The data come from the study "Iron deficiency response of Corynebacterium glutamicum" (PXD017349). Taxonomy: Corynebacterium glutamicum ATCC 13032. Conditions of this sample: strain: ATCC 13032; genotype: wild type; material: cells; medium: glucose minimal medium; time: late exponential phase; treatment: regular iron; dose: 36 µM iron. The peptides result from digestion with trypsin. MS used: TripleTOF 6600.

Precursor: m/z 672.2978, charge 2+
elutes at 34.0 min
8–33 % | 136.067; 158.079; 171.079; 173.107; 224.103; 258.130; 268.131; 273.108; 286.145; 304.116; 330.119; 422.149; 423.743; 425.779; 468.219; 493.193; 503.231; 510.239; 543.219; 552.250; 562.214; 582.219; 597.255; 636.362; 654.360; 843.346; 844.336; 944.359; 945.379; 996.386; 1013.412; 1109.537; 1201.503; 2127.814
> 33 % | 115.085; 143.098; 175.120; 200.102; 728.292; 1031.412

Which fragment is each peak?
1031.412 y9; 728.292 y6; 175.120 y1; 200.102 b3; 115.085 a2; 1013.412 y9-H2O; 597.255 y5; 493.193 y4-NH3; 843.346 y7; 510.239 y4; 1201.503 y11; 944.359 y8

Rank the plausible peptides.
AAGISTDMSYGDR (0.99)

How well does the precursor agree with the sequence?
That is an error of -1.0 ppm, since the calculated m/z is 672.2984.

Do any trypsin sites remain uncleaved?
Missed sites: 0.

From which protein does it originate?
Histidine--tRNA ligase (hisS, Q8NQ07), residues 360 to 372.

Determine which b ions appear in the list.
b3.